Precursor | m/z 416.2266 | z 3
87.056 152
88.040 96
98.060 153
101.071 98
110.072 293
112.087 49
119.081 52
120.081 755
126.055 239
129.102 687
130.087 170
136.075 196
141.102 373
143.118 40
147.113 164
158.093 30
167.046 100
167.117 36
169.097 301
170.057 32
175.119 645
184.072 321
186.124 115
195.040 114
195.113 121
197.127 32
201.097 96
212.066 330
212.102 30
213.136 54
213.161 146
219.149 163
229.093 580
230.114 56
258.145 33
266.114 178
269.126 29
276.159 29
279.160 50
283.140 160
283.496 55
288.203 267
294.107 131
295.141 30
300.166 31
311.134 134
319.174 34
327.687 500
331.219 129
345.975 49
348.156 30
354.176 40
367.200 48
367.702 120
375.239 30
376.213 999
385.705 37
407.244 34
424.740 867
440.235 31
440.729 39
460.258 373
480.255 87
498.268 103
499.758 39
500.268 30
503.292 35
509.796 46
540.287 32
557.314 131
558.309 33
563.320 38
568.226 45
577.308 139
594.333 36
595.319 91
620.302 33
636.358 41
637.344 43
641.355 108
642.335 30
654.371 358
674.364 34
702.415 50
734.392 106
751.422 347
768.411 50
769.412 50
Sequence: NNVAPPPPERR (0.99)
Modified residues: none
Calculated monoisotopic mass: 1245.6578 Da
Mass error: +0.1 ppm
Explained intensity: 54%
Order not shown by the fragments: V3-A4
Assignments:
175.119: y1
331.219: y2
460.258: y3
557.314: y4
279.160: y4++
654.371: y5
327.687: y5++
751.422: y6
376.213: y6++
424.740: y7++
509.796: y9++
229.093: b2
158.093: y1-NH3
540.287: y4-NH3
636.358: y5-H2O
637.344: y5-NH3
319.174: y5-NH3++
734.392: y6-NH3
367.702: y6-NH3++
212.066: b2-NH3
311.134: b3-NH3
87.056: a1
201.097: a2
300.166: a3
141.102: internal AP-CO
167.117: internal PP-CO
169.097: internal AP
195.113: internal PP
480.255: internal PPER
577.308: internal PPPER
674.364: internal PPPPER
112.087: Imm-R-NH3

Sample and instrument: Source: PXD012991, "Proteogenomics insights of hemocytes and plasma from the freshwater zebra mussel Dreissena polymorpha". The specimen is from Dreissena polymorpha. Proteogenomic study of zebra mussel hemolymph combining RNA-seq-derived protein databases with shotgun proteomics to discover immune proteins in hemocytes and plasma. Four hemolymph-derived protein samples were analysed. Protein digestion was performed with trypsin. These spectra were measured on Q Exactive.